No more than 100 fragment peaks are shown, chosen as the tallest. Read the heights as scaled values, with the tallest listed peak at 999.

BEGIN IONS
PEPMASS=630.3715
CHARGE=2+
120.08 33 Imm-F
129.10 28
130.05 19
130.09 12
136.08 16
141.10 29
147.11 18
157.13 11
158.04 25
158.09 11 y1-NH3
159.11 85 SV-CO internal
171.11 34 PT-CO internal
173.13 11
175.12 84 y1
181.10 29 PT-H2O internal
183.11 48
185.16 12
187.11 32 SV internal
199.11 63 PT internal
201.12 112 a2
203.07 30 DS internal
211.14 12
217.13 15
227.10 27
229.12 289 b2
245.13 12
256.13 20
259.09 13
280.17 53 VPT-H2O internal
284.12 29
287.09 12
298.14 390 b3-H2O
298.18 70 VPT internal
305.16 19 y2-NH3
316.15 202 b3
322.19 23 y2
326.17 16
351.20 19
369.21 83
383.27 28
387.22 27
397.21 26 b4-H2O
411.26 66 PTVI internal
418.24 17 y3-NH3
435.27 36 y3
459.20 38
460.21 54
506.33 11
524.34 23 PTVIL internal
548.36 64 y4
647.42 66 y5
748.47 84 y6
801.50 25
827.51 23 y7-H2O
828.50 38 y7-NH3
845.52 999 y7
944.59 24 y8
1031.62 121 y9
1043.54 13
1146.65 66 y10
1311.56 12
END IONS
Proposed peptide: IDSVPTVILFR (prob. 0.99)
PTMs: none; Chemical formula: C59H98N14O16; Calculated mass: 1258.7285 Da; Error: -0.1 ppm; Share of listed intensity explained: 82%; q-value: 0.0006; Source protein: Glutaredoxin-3 (LOC118269998, A0A2H1WA34); Location: 74-84; Taxon: Spodoptera frugiperda

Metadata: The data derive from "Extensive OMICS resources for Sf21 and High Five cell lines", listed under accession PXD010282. The study's record names Spodoptera frugiperda and Trichoplusia ni. The sample: strain: Sf21; material: cells; extract: tryptic peptides, high pH reversed-phase prefractionated; method: MaxQuant Andromeda peak list, HCD FTMS. Digestion was done with trypsin. The software merged each recognised isotope cluster into one peak at charge 1.